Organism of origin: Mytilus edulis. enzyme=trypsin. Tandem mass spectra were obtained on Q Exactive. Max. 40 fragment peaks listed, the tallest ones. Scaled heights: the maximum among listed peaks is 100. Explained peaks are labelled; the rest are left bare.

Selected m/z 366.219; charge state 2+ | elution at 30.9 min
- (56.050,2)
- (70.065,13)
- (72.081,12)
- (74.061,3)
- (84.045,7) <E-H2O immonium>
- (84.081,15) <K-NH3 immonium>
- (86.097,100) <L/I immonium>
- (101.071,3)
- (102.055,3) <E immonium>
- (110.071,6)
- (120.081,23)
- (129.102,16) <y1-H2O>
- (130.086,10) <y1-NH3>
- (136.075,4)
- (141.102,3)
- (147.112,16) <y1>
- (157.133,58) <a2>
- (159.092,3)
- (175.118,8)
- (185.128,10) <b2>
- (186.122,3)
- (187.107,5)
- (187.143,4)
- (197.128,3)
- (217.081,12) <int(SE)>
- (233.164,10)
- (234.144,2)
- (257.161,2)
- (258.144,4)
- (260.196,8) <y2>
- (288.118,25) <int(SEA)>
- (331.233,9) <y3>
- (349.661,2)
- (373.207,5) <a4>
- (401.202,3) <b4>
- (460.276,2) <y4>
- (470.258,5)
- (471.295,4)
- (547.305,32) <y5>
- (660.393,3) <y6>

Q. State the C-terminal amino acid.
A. The residue is lysine (K).

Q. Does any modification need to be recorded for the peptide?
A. The answer is no.

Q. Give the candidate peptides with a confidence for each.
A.
  ALSEALK, very high, 99%

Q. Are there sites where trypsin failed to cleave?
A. No.

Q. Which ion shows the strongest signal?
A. The peak at m/z 86.097 is the ion L/I immonium, which here means the immonium ion of leucine or isoleucine.

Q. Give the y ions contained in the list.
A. y1, y2, y3, y4, y5 and y6.

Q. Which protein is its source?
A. Myosin phosphatase Rho-interacting protein,Protein outspread (MEDL_52684, A0A8S3U386), residues 891 to 897 (shared; other genes: 1).